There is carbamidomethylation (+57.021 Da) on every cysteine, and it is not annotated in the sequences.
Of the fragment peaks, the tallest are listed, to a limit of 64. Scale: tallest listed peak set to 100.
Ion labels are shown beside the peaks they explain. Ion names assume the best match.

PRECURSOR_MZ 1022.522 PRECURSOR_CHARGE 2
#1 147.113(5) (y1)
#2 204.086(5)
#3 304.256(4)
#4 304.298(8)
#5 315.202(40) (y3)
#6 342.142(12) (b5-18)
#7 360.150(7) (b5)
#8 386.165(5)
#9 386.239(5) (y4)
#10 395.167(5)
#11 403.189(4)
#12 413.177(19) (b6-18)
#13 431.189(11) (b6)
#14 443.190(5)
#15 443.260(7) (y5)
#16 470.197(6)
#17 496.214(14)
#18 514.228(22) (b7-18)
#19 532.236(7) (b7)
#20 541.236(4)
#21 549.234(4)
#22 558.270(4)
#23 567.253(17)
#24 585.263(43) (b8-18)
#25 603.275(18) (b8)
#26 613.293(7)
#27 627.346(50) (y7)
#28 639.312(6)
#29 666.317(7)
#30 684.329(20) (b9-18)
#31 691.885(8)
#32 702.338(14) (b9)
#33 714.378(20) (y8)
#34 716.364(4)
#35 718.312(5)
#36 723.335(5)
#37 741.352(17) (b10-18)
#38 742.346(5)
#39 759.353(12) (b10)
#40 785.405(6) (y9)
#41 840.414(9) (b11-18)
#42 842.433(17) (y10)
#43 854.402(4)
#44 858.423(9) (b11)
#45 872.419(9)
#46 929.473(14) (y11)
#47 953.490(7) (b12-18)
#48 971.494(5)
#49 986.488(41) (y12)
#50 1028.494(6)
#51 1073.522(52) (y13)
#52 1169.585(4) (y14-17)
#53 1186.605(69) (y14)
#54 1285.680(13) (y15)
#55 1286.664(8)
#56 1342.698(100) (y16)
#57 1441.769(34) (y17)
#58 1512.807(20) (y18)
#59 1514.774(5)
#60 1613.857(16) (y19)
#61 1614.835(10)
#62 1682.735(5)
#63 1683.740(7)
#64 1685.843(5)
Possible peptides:
* SGSGAATAVGVLSGSGASPSGAPAK - 99%
Molecular formula: C84H142N26O33; Bond coverage: 18 of 24; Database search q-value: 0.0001; From protein: RNA recognition motif-containing protein (TGGT1_265250, S7UGW5); Order taken from the database: S1-A5, P19-S20, P23-A24

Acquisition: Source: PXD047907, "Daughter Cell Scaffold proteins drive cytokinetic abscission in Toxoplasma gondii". The sample derives from Toxoplasma gondii GT1. The sample: material: tachyzoites. The protease used was trypsin. Measurements were performed with Q Exactive as the instrument.